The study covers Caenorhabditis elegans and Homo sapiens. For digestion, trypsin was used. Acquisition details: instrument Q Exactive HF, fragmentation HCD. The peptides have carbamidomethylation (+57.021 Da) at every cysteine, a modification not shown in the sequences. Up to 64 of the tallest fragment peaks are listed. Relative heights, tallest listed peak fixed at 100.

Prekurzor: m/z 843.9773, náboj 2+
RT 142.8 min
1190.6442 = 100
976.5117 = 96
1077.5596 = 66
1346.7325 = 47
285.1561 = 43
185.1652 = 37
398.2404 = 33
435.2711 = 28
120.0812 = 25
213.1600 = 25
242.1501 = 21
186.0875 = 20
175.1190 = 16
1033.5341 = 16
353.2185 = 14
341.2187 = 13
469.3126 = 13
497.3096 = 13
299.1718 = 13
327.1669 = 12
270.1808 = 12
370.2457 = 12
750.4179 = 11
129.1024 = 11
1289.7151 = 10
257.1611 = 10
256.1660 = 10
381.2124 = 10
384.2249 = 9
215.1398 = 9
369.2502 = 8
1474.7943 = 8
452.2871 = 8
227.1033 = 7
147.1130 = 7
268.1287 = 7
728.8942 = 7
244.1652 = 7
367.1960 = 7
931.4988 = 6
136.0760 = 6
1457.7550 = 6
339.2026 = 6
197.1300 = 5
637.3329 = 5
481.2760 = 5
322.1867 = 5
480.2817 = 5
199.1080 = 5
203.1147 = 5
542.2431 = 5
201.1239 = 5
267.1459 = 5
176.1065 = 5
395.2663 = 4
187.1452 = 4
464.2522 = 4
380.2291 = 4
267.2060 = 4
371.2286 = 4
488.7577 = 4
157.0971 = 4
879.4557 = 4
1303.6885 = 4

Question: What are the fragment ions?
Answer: 175.1190: y1, 322.1867: y2, 435.2711: y3, 637.3329: y5, 750.4179: y6, 879.4557: y7, 976.5117: y8, 488.7577: y8++, 1077.5596: y9, 1190.6442: y10, 1289.7151: y11, 1346.7325: y12, 1474.7943: y13, 213.1600: b2, 341.2187: b3, 398.2404: b4, 497.3096: b5, 1457.7550: y13-NH3, 728.8942: y13-H2O++, 380.2291: b4-H2O, 381.2124: b4-NH3, 480.2817: b5-NH3, 185.1652: a2, 370.2457: a4, 469.3126: a5, 129.1024: GV-CO internal, 157.0971: GV internal, 186.0875: QG internal, 187.1452: IT-CO internal, 197.1300: IT-H2O internal, 199.1080: TP internal, 201.1239: LS internal, 215.1398: IT internal, 227.1033: PE internal, 242.1501: LQ internal, 270.1808: GVI internal, 285.1561: QGV internal, 299.1718: LQG internal, 371.2286: GVIT internal, 542.2431: PELSD internal, 120.0812: imm(F)

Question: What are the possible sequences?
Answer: VLQGVITPELSDIFR
ID confidence: secure
Close rivals: -